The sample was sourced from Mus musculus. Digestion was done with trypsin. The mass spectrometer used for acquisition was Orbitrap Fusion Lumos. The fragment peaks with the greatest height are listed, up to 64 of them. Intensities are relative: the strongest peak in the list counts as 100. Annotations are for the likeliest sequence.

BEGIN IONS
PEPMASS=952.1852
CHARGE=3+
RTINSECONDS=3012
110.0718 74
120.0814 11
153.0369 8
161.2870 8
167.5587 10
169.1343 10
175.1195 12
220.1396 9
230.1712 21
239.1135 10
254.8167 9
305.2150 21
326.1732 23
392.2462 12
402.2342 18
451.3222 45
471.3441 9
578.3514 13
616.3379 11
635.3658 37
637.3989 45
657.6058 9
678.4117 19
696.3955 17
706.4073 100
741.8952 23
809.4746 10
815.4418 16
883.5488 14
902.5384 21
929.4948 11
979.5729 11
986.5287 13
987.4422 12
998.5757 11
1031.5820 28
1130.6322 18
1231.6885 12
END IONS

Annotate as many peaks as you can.
y1 451.32 | y2 637.40 | y4 883.55 | y5 998.58 | b1 392.25 | b3 578.35 | b4 635.37 | b5 706.41 | b7 902.54 | b8 1031.58 | b9 1130.63 | b10 1231.69 | b12 2+ 741.90 | b13 2+ 815.44 | a5 678.41 | TH internal 239.11 | PVE internal 326.17 | H immonium 110.07 | F immonium 120.08 | intact tag 305.22

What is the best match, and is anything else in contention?
(+304.21)-SSVGAPVEVTHNFQVDFVWK(+304.21) (99%)

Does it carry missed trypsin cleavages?
It has none.

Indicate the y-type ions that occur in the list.
y1, y2, y4 and y5.

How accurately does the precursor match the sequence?
The deviation from the calculated m/z of 952.1843 is +0.9 ppm.

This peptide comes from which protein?
Regulator of nonsense transcripts 1 (Upf1, Q9EPU0), residues 403 to 422.